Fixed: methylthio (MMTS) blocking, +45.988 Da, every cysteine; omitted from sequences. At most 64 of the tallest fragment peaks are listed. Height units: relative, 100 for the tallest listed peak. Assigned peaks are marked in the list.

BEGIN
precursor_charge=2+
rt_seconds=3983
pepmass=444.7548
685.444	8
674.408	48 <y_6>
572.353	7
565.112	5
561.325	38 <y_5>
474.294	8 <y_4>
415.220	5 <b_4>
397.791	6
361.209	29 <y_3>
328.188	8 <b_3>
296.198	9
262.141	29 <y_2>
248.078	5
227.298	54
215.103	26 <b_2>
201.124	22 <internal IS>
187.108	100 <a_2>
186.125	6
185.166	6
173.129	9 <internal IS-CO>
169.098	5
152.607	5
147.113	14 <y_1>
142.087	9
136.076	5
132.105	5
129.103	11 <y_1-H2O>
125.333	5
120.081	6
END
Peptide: DVISIVDK
ID confidence: 0.98
Mods: none
Error: -1.5 ppm
Share of listed intensity explained: 70%
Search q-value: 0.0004
Measured neutral mass: 887.495 Da
Residues the ladder does not order: D1-V2

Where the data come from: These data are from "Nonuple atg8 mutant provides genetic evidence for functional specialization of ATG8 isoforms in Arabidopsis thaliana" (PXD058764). The biological source of the sample is Arabidopsis thaliana. The sample: strain: Col-0; material: seedlings, 7-day-old; extract: streptavidin pull-down of biotinylated proteins, on-bead trypsin digest. enzyme=trypsin. Fragmentation was carried out by HCD, with Orbitrap Exploris 480 as the instrument.